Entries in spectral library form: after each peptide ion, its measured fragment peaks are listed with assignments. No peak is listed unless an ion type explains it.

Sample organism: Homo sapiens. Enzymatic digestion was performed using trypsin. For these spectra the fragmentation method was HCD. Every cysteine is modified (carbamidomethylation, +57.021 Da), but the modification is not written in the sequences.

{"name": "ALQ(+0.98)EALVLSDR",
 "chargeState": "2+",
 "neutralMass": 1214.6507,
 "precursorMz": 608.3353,
 "productMz": [157.133, 173.129, 175.119, 185.128, 201.087, 201.123, 215.139, 243.134, 259.093, 290.147, 312.119, 314.170, 330.129, 377.177, 490.262, 589.329, 702.414, 773.447, 902.493, 1013.531, 1031.536],
 "abundance": [100.0, 18.9, 41.2, 82.5, 6.5, 49.1, 15.1, 17.8, 16.8, 6.3, 14.5, 13.5, 7.5, 27.0, 56.1, 71.7, 51.8, 46.2, 50.6, 12.4, 45.1],
 "label": ["a2", "int. LS-CO", "y1", "b2", "int. EA", "int. LS", "int. LQ(+0.98)-CO", "int. LQ(+0.98)", "int. Q(+0.98)E", "y2", "int. Q(+0.98)EA-H2O", "b3", "int. Q(+0.98)EA", "y3", "y4", "y5", "y6", "y7", "y8", "y9-H2O", "y9"]}
Chance of being right: 99%

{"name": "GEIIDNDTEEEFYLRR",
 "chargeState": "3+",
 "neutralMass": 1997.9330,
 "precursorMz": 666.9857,
 "productMz": [102.056, 120.081, 136.076, 159.077, 175.119, 187.072, 230.077, 300.155, 442.244, 506.763, 590.344, 621.808, 679.325, 727.828, 736.342, 785.344, 793.858, 850.400, 866.449, 906.946, 995.492],
 "abundance": [32.9, 89.4, 52.5, 60.4, 100.0, 78.4, 15.4, 27.7, 17.0, 22.3, 15.2, 92.8, 15.0, 14.5, 85.4, 17.9, 71.7, 72.3, 17.7, 16.1, 19.3],
 "label": ["imm(E)", "imm(F)", "imm(Y)", "a2", "y1", "b2", "int. DN", "b3", "y6++", "y7++", "y4-NH3", "y9++", "y10++", "y11-NH3++", "y11++", "y12-NH3++", "y12++", "y13++", "y6-NH3", "y14++", "y7-NH3"]}
Chance of being right: 99%

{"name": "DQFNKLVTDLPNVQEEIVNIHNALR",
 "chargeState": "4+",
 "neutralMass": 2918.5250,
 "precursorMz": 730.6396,
 "productMz": [102.055, 120.081, 175.118, 212.102, 217.081, 244.092, 311.171, 473.283, 582.646, 610.340, 654.364, 709.873, 746.385, 837.464, 845.460, 873.469, 936.532, 1049.630, 1061.524, 1174.607, 1178.668, 1307.715],
 "abundance": [12.2, 100.0, 19.0, 42.7, 18.5, 24.1, 18.8, 15.0, 30.0, 35.7, 14.9, 14.1, 22.7, 29.2, 17.4, 41.2, 35.1, 14.5, 24.4, 16.2, 14.8, 12.7],
 "label": ["imm(E)", "imm(F)", "y1", "int. PN", "int. TD", "b2", "int. PNV", "y4", "y15+++", "y5", "y11++", "y12-NH3++", "b6", "y7", "b7", "y15++", "y8", "y9", "b9", "b10", "y10", "y11"]}
Chance of being right: 99%

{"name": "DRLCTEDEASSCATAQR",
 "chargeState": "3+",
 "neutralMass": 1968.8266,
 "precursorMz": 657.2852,
 "productMz": [245.077, 272.134, 303.178, 353.669, 374.215, 385.221, 445.690, 475.263, 501.203, 510.209, 545.253, 545.725, 546.301, 580.239, 589.246, 646.302, 706.330, 775.341, 793.362, 862.379, 880.393, 890.367, 951.431, 991.409, 1019.409, 1062.453, 1090.444, 1159.469, 1177.479, 1246.504, 1264.506],
 "abundance": [22.9, 8.7, 12.0, 17.0, 29.0, 8.1, 10.1, 78.5, 7.8, 19.0, 25.1, 9.7, 92.2, 9.7, 13.3, 21.4, 88.7, 55.1, 79.0, 9.1, 98.0, 75.9, 29.6, 8.5, 100.0, 14.2, 53.2, 15.9, 18.0, 10.9, 9.9],
 "label": ["int. ED", "b2", "y2", "y6++", "y3", "b3", "b7++", "y4", "b8-H2O++", "b8++", "b4", "b9++", "y5", "b10-H2O++", "b10++", "b5", "y6", "b6", "y7", "y8-H2O", "y8", "b7", "y9", "a8", "b8", "a9", "b9", "b10-H2O", "b10", "b11-H2O", "b11"]}
Chance of being right: 99%